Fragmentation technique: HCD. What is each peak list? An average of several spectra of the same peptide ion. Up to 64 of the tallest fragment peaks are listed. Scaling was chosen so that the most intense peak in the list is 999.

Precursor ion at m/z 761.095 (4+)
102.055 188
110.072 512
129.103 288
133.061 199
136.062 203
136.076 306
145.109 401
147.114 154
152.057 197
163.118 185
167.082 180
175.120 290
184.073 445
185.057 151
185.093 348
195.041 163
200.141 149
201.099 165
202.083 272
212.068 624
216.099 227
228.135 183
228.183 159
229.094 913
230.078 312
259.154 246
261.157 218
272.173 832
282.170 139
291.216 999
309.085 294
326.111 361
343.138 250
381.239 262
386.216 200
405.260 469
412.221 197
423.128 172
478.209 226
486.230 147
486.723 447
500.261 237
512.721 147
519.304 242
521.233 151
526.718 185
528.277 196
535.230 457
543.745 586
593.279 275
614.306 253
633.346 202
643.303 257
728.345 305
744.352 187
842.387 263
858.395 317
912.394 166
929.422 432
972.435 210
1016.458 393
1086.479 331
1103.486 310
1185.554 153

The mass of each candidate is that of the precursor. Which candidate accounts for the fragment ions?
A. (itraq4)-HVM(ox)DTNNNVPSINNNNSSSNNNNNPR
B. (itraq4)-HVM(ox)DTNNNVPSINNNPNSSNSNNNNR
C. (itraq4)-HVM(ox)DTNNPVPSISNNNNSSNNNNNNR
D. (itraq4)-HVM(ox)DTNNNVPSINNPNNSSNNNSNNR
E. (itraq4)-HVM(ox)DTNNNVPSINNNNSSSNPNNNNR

Chosen: A ((itraq4)-HVM(ox)DTNNNVPSINNNNSSSNNNNNPR). The matched b and y ions number 22 for A, 13 for B, 10 for C, 13 for D and 18 for E.

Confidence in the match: 0.99
Annotated peaks: 175.120 [y1] | 272.173 [y2] | 386.216 [y3] | 500.261 [y4] | 614.306 [y5] | 728.345 [y6] | 842.387 [y7] | 929.422 [y8] | 1016.458 [y9] | 1103.486 [y10] | 282.170 [b1] | 381.239 [b2] | 528.277 [b3] | 643.303 [b4] | 744.352 [b5] | 858.395 [b6] | 972.435 [b7] | 486.723 [b7²⁺] | 1086.479 [b8] | 543.745 [b8²⁺] | 1185.554 [b9] | 593.279 [b9²⁺] | 912.394 [y8-NH3] | 478.209 [b7-NH3²⁺] | 535.230 [b8-NH3²⁺] | 167.082 [internal PS-H2O] | 184.073 [internal NS-H2O] | 185.093 [internal PS] | 200.141 [internal IN-CO] | 201.099 [internal NN-CO] | 202.083 [internal NS] | 216.099 [internal TN] | 228.135 [internal IN] | 229.094 [internal NN] | 343.138 [internal NNN] | 412.221 [internal PSIN] | 110.072 [imm H] | 145.109 [tag ion]